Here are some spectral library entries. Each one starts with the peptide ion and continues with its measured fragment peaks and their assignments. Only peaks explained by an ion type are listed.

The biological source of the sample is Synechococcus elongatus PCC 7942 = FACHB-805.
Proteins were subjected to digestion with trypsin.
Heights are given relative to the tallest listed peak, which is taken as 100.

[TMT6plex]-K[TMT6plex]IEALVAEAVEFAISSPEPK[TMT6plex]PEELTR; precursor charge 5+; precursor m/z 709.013
120.081 100 imm. F
143.118 5 int. VA-CO
171.113 6 int. VA
175.119 15 y1
199.108 7 int. PE-CO
201.087 7 int. EA
201.124 5 int. IS
219.113 5 int. FA
227.103 8 int. PE
229.119 7 int. VE
230.170 29 intact tag
389.251 6 y3
415.282 6 b3++
450.800 12 b4++
455.318 5 int. PK[TMT6plex]
507.342 37 b5++
518.293 6 y4
556.876 47 b6++
592.395 47 b7++
599.854 46 y8++
656.916 95 b8++
681.412 5 int. PEPK[TMT6plex]
692.434 96 b9++
712.901 39 y10++
713.402 40 int. K[TMT6plex]PEE
741.969 24 b10++
744.389 14 y6
756.416 29 y11++
799.933 30 y12++
800.435 42 y12++ 13C
806.490 33 b11++
806.991 41 b11++ 13C
856.474 17 y13++
891.996 8 y14++
892.498 13 y14++ 13C
965.527 7 y15++
1013.676 5 b5
1112.746 7 b6
1198.699 13 y8
Confidence: almost certain, 99%